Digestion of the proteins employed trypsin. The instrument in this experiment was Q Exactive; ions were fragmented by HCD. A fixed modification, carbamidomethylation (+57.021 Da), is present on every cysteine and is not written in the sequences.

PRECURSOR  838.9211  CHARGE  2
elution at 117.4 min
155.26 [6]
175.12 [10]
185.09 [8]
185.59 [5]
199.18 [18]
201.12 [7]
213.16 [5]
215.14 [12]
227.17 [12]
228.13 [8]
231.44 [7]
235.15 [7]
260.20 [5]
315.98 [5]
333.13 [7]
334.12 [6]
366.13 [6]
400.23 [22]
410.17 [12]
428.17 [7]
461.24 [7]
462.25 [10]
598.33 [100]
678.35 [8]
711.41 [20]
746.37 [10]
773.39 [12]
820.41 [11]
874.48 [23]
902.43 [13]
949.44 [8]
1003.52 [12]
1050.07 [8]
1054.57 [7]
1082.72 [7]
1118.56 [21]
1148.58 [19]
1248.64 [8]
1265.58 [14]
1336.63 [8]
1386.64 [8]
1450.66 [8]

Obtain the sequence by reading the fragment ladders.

The uncharged mass of the precursor at m/z 838.9211 (2+) is 1675.828 Da.

Start at 19.018 (water plus a proton) and follow the y series from the C-terminus:
y1 175.12: +156.10 = R
y3 400.23: +225.11 = a mass that would fit P + Q
y5 598.33: +198.10 = a mass that would fit P + T
y6 711.41: +113.08 = L/I
y7 874.48: +163.07 = Y
y8 1003.52: +129.04 = E
y9 1118.56: +115.04 = D
y10 1265.58: +147.02 = M(+15.99)
y11 1336.63: +71.05 = A
y12 1450.66: +114.03 = N
Gap from the last y ion to MH+: 226.17 = a gap consistent with L/I + L/I

Partial sequence: <gap 226.17>NAM[Oxidation]DEYL<gap 198.10><gap 225.11>R. Leu and Ile weigh the same, so both are written L.

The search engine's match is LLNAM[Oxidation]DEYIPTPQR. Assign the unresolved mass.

226.17 Da is LL, whose residues add up to 226.168.
198.10 Da is PT, whose residues add up to 198.100.
225.11 Da is PQ, whose residues add up to 225.111.
The whole peptide comes to 1675.824 Da, against 1675.828 measured.

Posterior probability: 99%
Peak identities:
| m/z | ion |
|---|---|
| 598.33 | y5 |
| 874.48 | y7 |
| 400.23 | y3 |
| 1118.56 | y9 |
| 711.41 | y6 |
| 199.18 | a2 |
| 1265.58 | y10 |
| 1003.52 | y8 |
| 227.17 | b2 |
| 175.12 | y1 |
| 1450.66 | y12 |
| 1336.63 | y11 |
| 228.13 | int. LN |